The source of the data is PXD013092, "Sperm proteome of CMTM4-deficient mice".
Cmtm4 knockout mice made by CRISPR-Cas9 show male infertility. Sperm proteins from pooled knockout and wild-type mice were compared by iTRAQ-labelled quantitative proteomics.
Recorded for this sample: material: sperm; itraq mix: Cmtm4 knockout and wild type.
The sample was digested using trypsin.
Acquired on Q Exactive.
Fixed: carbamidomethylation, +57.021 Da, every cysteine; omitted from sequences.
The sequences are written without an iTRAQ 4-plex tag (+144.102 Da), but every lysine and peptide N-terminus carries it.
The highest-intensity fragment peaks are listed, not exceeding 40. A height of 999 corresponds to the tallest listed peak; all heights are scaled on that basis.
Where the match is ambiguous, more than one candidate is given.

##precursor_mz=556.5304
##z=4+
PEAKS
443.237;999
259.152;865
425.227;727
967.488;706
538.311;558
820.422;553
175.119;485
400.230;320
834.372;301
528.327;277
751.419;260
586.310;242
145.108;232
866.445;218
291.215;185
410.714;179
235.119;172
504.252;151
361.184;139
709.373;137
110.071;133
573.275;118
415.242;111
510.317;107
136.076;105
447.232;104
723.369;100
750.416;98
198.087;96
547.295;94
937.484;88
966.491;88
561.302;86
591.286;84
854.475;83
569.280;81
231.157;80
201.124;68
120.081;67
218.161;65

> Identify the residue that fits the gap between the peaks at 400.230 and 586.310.
Subtraction gives 186.080, which matches the residue mass of tryptophan (W) (186.079).

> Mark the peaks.
y1 at 175.12; y3 at 400.23; y4 at 586.31; y5 at 723.37; y6 at 820.42; y6^2 at 410.71; b3 at 447.23; b4 at 504.25; b5 at 591.29; b7 at 834.37; y4-NH3 at 569.28; b5-H2O at 573.28; imm H at 110.07; intact tag at 145.11

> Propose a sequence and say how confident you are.
1. SSQGSQDLQGTGLPHWPQR - 99%

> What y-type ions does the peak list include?
y1, y3, y4, y5 and y6.